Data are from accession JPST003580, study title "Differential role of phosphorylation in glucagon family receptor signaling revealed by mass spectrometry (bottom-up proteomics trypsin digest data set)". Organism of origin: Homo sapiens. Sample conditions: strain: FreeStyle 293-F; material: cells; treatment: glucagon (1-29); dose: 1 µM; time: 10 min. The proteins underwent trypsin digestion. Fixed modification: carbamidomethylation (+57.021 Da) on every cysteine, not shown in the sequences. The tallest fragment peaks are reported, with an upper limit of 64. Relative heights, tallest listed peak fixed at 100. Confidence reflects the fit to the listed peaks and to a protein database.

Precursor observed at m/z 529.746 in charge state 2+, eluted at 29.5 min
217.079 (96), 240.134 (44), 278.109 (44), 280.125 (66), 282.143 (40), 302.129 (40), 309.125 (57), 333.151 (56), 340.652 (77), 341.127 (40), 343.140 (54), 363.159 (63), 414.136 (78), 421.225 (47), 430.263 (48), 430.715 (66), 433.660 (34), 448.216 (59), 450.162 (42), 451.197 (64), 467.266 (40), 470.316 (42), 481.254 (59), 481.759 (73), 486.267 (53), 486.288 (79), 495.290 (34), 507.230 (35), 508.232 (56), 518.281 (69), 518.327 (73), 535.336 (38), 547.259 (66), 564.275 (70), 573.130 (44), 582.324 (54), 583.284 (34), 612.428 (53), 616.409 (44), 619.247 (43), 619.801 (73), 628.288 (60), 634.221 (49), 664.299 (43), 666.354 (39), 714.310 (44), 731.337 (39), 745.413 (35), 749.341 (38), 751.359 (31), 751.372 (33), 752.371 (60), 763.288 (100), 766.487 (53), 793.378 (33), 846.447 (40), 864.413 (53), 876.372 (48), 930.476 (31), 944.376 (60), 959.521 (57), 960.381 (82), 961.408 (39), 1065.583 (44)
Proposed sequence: no confident match